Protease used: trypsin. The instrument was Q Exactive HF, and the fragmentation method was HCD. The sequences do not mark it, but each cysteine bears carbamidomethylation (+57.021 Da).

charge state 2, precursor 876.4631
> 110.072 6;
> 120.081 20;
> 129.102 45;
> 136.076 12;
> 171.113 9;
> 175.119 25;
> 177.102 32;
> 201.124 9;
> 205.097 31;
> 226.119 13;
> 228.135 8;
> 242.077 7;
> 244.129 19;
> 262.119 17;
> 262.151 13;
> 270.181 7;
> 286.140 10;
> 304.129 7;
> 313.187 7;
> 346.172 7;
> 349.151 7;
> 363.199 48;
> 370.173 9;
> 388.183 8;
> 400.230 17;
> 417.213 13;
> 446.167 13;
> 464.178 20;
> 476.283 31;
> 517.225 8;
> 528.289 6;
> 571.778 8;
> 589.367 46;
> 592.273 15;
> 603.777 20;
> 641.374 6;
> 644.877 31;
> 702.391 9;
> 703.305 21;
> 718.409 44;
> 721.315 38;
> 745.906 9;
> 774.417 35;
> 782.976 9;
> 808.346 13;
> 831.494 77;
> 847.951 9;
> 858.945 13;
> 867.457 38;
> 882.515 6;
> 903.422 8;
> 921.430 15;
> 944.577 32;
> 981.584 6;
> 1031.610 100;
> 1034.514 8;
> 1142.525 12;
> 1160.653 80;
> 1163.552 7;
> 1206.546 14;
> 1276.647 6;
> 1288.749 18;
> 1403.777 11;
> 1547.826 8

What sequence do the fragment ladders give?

The precursor appears at m/z 876.4631 with charge 2+; its neutral mass is 1750.912 Da.

Reading from the C-terminal end, the y series starts at water plus a proton (19.018):
y1 175.119: +156.101 = R
y2 262.151: +87.032 = S
y3 363.199: +101.048 = T
y4 476.283: +113.084 = L/I
y5 589.367: +113.084 = L/I
y6 718.409: +129.042 = E
y7 831.494: +113.085 = L/I
y8 944.577: +113.083 = L/I
y9 1031.610: +87.033 = S
y10 1160.653: +129.043 = E
y11 1288.749: +128.096 = K
y12 1403.777: +115.028 = D
y14 1547.826: +144.049 = a gap that may be G + S (this step gives no order)
Step from the last y ion to MH+: 204.09 = a gap that may be F + G (this step gives no order)

b ions read from the N-terminal end; the starting point is a proton (1.007):
b2 205.097: +204.090 = a gap that may be F + G (this step gives no order)
b3 262.119: +57.022 = G
b4 349.151: +87.032 = S
b5 464.178: +115.027 = D
b6 592.273: +128.095 = K
b7 721.315: +129.042 = E
b8 808.346: +87.031 = S
b9 921.430: +113.084 = L/I
b10 1034.514: +113.084 = L/I
b11 1163.552: +129.038 = E
b12 1276.647: +113.095 = L/I

What the steps support is [204.090]GSDKESLLELLTSR; they leave the rest open. L = Leu or Ile.

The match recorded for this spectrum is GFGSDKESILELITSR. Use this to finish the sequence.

204.090 Da is GF, whose residues add up to 204.090.
Calculated mass 1750.910 Da; observed 1750.912 Da.

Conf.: firm, 99%
Labelled peaks: 1031.61 (y9); 1160.65 (y10); 831.49 (y7); 363.20 (y3); 589.37 (y5); 718.41 (y6); 867.46 (p-18^2); 721.32 (b7); 774.42 (y14^2); 944.58 (y8); 177.10 (a2); 644.88 (y11^2); 205.10 (b2); 476.28 (y4); 175.12 (y1); 703.31 (b7-18); 120.08 (immonium F); 464.18 (b5); 244.13 (int(DK)); 1288.75 (y11); 262.12 (b3); 921.43 (b9); 592.27 (b6); 262.15 (y2); 808.35 (b8); 446.17 (b5-18); 1403.78 (y12); 745.91 (y13^2); 847.95 (y15^2); 201.12 (int(SI)); 702.39 (y12^2); 1034.51 (b10); 1547.83 (y14); 903.42 (b9-18); 388.18 (int(GSDK)); 1163.55 (b11); 346.17 (y3-17); 349.15 (b4); 1276.65 (b12)